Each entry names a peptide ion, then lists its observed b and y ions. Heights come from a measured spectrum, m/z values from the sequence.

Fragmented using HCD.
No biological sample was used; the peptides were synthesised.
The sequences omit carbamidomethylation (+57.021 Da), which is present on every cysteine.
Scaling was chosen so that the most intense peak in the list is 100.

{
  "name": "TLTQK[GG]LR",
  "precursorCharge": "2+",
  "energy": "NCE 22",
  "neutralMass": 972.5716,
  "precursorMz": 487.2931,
  "Mz": [175.119, 215.139, 288.203, 316.187, 380.227, 436.769, 530.341, 658.399, 686.383, 759.447],
  "RelativeIntensity": [8.00, 39.99, 9.00, 7.00, 43.99, 9.00, 12.00, 21.00, 6.00, 100.00],
  "assignment": ["y1", "b2", "y2", "b3", "y5^2", "y6^2", "y3", "y4", "b5", "y5"]
}

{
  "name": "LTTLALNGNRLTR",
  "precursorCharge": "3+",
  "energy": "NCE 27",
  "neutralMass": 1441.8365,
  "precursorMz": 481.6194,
  "Mz": [175.119, 215.139, 415.733, 472.275, 507.794, 564.336, 614.860, 665.383],
  "RelativeIntensity": [2.00, 11.00, 3.00, 11.00, 37.01, 28.00, 100.00, 37.99],
  "assignment": ["y1", "b2", "y7^2", "y8^2", "y9^2", "y10^2", "y11^2", "y12^2"]
}

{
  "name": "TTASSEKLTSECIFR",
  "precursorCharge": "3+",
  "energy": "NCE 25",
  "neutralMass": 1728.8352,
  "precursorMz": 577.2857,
  "Mz": [203.103, 322.187, 361.172, 435.271, 460.240, 577.305, 595.302, 641.827, 685.343, 705.341, 724.345, 728.859, 764.377, 811.377, 814.901, 818.425, 912.424, 1025.508],
  "RelativeIntensity": [18.01, 2.00, 1.00, 1.00, 1.00, 100.00, 4.00, 2.00, 10.00, 1.00, 2.00, 28.00, 85.01, 5.00, 7.00, 1.00, 4.00, 3.00],
  "assignment": ["b2", "y2", "b4", "y3", "b9^2", "y9^2", "y4", "y10^2", "y11^2", "b7", "y5", "y12^2", "y13^2", "y6", "y14^2", "b8", "y7", "y8"]
}

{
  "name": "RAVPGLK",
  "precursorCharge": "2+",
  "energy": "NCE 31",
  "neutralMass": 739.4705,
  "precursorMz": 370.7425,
  "Mz": [147.113, 212.637, 228.146, 260.197, 317.218, 327.214, 414.271, 424.267, 481.288, 594.372],
  "RelativeIntensity": [49.00, 2.00, 3.00, 8.00, 4.00, 23.00, 11.00, 2.00, 100.00, 32.01],
  "assignment": ["y1", "b4^2", "b2", "y2", "y3", "b3", "y4", "b4", "b5", "b6"]
}

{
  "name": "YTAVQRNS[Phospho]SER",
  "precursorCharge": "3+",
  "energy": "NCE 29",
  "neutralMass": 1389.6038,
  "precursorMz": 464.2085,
  "Mz": [175.119, 265.118, 336.155, 391.194, 414.672, 478.701, 528.235, 563.754, 614.278],
  "RelativeIntensity": [26.00, 30.00, 3.00, 16.00, 5.00, 8.00, 36.01, 100.00, 77.98],
  "assignment": ["y1", "b2", "b3", "y3", "y6^2", "y7^2", "y8^2", "y9^2", "y10^2"]
}

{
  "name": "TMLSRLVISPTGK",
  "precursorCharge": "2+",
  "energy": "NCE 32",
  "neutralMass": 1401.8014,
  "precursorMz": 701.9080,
  "Mz": [147.113, 204.134, 233.095, 305.182, 402.235, 489.267, 585.864, 589.313, 602.351, 651.384, 702.397, 801.465, 814.503, 914.549, 1001.581, 1057.636, 1170.720, 1199.682, 1256.703],
  "RelativeIntensity": [7.00, 21.00, 6.00, 4.00, 25.00, 18.99, 2.00, 4.00, 5.00, 2.00, 100.00, 11.00, 2.00, 18.01, 26.00, 3.00, 5.00, 7.00, 5.00],
  "assignment": ["y1", "y2", "b2", "y3", "y4", "y5", "y11^2", "b5", "y6", "y12^2", "b6", "b7", "y8", "b8", "b9", "y10", "y11", "b11", "b12"]
}

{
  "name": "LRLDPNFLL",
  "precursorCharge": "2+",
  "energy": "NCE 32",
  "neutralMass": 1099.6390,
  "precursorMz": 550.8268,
  "Mz": [132.102, 245.186, 270.192, 298.182, 355.203, 428.737, 485.279, 498.303, 595.356, 709.399, 856.468, 969.552],
  "RelativeIntensity": [9.00, 15.00, 2.00, 1.00, 11.00, 17.00, 1.00, 40.99, 7.00, 100.00, 87.99, 9.00],
  "assignment": ["y1", "y2", "b2", "b5^2", "b6^2", "b7^2", "b8^2", "b4", "b5", "b6", "b7", "b8"]
}

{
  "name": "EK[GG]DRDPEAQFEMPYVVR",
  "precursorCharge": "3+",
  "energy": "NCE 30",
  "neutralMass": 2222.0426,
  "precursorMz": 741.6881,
  "Mz": [175.119, 274.187, 317.190, 373.256, 382.710, 492.723, 528.241, 536.319, 592.271, 633.372, 665.805, 730.326, 758.343, 764.412, 855.396, 893.455, 926.438, 984.438, 1040.523, 1055.475, 1168.582, 1183.534, 1239.619, 1459.645],
  "RelativeIntensity": [10.00, 3.00, 16.00, 4.00, 3.00, 4.00, 10.00, 7.00, 18.01, 100.00, 11.00, 9.00, 14.00, 50.98, 4.00, 56.01, 9.00, 17.00, 50.00, 20.00, 10.00, 12.00, 4.00, 2.00],
  "assignment": ["y1", "y2", "y5^2", "y3", "y6^2", "b7^2", "b8^2", "y4", "b9^2", "y5", "b10^2", "b11^2", "b5", "y6", "b6", "y7", "y15^2", "b7", "y8", "b8", "y9", "b9", "y10", "b11"]
}

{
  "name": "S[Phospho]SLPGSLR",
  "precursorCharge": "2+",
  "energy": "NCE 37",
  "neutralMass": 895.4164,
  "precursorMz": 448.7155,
  "Mz": [175.119, 255.038, 265.158, 288.203, 375.235, 432.257, 529.309, 642.393],
  "RelativeIntensity": [11.00, 2.00, 22.00, 2.00, 3.00, 21.00, 100.00, 2.00],
  "assignment": ["y1", "b2", "y5^2", "y2", "y3", "y4", "y5", "y6"]
}

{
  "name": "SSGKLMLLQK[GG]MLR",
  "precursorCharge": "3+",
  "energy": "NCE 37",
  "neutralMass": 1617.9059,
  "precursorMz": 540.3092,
  "Mz": [175.071, 175.119, 288.203, 331.194, 360.188, 419.243, 451.766, 473.272, 604.312, 630.370, 661.381, 717.396, 766.444, 789.440, 830.480, 902.524, 958.539, 1015.608, 1146.649, 1259.733],
  "RelativeIntensity": [10.00, 48.00, 27.00, 3.00, 10.00, 60.01, 4.00, 29.00, 52.98, 9.00, 83.98, 58.98, 4.00, 100.00, 11.00, 37.01, 5.00, 16.00, 11.00, 7.00],
  "assignment": ["b2", "y1", "y2", "y4^2", "b4", "y3", "y6^2", "b5", "b6", "y9^2", "y4", "b7", "y12^2", "y5", "b8", "y6", "b9", "y7", "y8", "y9"]
}

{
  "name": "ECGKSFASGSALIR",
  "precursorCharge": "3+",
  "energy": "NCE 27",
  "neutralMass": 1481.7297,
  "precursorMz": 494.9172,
  "Mz": [175.119, 201.147, 236.666, 280.182, 288.203, 290.081, 308.692, 352.208, 387.727, 390.671, 401.287, 472.324, 506.214, 559.356, 562.229, 568.825, 597.336, 616.378, 677.351, 703.410, 709.297, 774.447, 780.334, 867.367, 921.515, 924.388, 1008.547],
  "RelativeIntensity": [17.00, 4.00, 5.00, 10.00, 31.01, 8.00, 4.00, 8.00, 2.00, 2.00, 71.00, 68.99, 1.00, 64.01, 2.00, 4.00, 38.99, 100.00, 15.00, 97.02, 3.00, 18.01, 6.00, 1.00, 3.00, 1.00, 7.00],
  "assignment": ["y1", "y3^2", "y4^2", "y5^2", "y2", "b2", "y6^2", "y7^2", "y8^2", "b7^2", "y3", "y4", "b10^2", "y5", "b5", "y11^2", "y12^2", "y6", "y13^2", "y7", "b6", "y8", "b7", "b8", "y9", "b9", "y10"]
}

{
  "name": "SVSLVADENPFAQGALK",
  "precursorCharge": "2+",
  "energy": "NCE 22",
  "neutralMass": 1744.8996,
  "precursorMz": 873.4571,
  "Mz": [147.113, 187.108, 260.197, 274.140, 331.234, 387.224, 388.255, 486.292, 516.314, 557.329, 587.351, 630.815, 672.356, 680.349, 734.420, 736.891, 780.407, 801.399, 831.472, 915.442, 945.515, 1074.558, 1159.563, 1189.585, 1230.600, 1260.622, 1358.659, 1359.690, 1472.774, 1486.717, 1559.806, 1599.801],
  "RelativeIntensity": [12.00, 11.00, 14.00, 20.00, 5.00, 52.00, 36.01, 47.00, 20.00, 15.00, 15.00, 3.00, 9.00, 11.00, 4.00, 11.00, 21.00, 9.00, 62.01, 12.00, 34.01, 21.00, 2.00, 49.00, 4.00, 100.00, 4.00, 31.01, 2.00, 2.00, 3.00, 2.00],
  "assignment": ["y1", "b2", "y2", "b3", "y3", "b4", "y4", "b5", "y5", "b6", "y6", "y12^2", "b7", "y13^2", "y7", "y14^2", "y15^2", "b8", "y8", "b9", "y9", "y10", "b11", "y11", "b12", "y12", "b13", "y13", "y14", "b15", "y15", "b16"]
}

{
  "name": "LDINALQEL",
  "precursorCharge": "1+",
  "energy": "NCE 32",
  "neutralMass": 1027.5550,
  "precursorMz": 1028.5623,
  "Mz": [132.102, 229.118, 261.145, 342.202, 389.203, 456.245, 502.287, 527.282, 640.366, 768.425, 897.468],
  "RelativeIntensity": [11.00, 14.00, 3.00, 18.01, 11.00, 16.00, 4.00, 100.00, 18.99, 7.00, 6.00],
  "assignment": ["y1", "b2", "y2", "b3", "y3", "b4", "y4", "b5", "b6", "b7", "b8"]
}

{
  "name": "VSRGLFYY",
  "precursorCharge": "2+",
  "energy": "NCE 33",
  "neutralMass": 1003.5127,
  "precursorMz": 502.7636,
  "Mz": [182.081, 343.209, 345.145, 400.230, 513.314, 660.383, 818.420, 823.446, 905.452],
  "RelativeIntensity": [64.01, 5.00, 21.00, 2.00, 18.99, 100.00, 2.00, 50.00, 8.00],
  "assignment": ["y1", "b3", "y2", "b4", "b5", "b6", "y6", "b7", "y7"]
}